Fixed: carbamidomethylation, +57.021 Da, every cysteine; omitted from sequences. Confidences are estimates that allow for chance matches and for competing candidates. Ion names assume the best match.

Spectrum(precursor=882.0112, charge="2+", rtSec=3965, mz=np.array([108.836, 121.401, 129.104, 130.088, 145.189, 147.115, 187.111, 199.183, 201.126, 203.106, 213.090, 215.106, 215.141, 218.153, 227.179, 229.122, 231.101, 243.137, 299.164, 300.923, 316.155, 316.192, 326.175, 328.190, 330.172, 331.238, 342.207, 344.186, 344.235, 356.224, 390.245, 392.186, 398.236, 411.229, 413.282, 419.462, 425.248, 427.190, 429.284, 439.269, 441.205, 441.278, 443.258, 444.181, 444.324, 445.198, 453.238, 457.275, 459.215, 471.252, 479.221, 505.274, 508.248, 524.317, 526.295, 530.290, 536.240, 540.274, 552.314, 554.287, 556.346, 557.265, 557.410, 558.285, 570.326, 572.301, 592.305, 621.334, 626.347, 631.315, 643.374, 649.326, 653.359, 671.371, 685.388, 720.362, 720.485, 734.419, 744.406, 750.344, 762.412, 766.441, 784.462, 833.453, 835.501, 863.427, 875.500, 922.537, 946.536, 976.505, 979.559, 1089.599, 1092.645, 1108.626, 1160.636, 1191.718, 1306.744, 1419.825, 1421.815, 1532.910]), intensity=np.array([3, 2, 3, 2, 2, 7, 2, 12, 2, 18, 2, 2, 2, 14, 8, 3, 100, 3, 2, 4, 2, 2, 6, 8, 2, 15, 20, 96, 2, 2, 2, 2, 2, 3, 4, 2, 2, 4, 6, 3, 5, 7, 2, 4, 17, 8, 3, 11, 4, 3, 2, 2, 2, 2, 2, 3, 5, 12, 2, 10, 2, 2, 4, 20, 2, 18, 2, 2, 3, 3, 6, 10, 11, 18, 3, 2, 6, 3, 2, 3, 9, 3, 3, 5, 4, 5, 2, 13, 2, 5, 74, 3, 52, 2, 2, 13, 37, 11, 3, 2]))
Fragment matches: 147.12 y1 | 218.15 y2 | 331.24 y3 | 444.32 y4 | 557.41 y5 | 835.50 y7 | 922.54 y8 | 979.56 y9 | 1092.65 y10 | 1191.72 y11 | 1306.74 y12 | 1419.83 y13 | 1532.91 y14 | 231.10 b2 | 344.19 b3 | 457.28 b4 | 572.30 b5 | 671.37 b6 | 784.46 b7 | 129.10 y1-H2O | 130.09 y1-NH3 | 201.13 y2-NH3 | 213.09 b2-H2O | 326.18 b3-H2O | 554.29 b5-H2O | 653.36 b6-H2O | 766.44 b7-H2O | 203.11 a2 | 316.19 a3 | 643.37 a6 | 187.11 internal DV-CO | 199.18 internal LI-CO | 215.11 internal DV | 215.14 internal EL-CO | 227.18 internal LI | 229.12 internal ID | 243.14 internal EL | 328.19 internal IDV | 342.21 internal LID | 356.22 internal ELI | 390.25 internal YIL | 392.19 internal DYI | 441.28 internal LIDV | 471.25 internal ELID | 479.22 internal SDYI | 505.27 internal DYIL
Likeliest peptide: TELIDVLGSDYILLAK (firm)
PTMs: none; Theoretical neutral mass: 1761.9764 Da; Precursor error: +17.8 ppm; Bond coverage: 13 of 15; Taxon: Brochothrix thermosphacta; Observed mass: 1762.008 Da; Order taken from the database: T1-E2, D10-Y11

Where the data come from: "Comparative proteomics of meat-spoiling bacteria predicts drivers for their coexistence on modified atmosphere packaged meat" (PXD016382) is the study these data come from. Sample conditions: material: bacterial cells; medium: meat simulation medium; time: exponential growth phase. Cleavage enzyme: trypsin. Data were collected with HCD fragmentation on Q Exactive HF-X.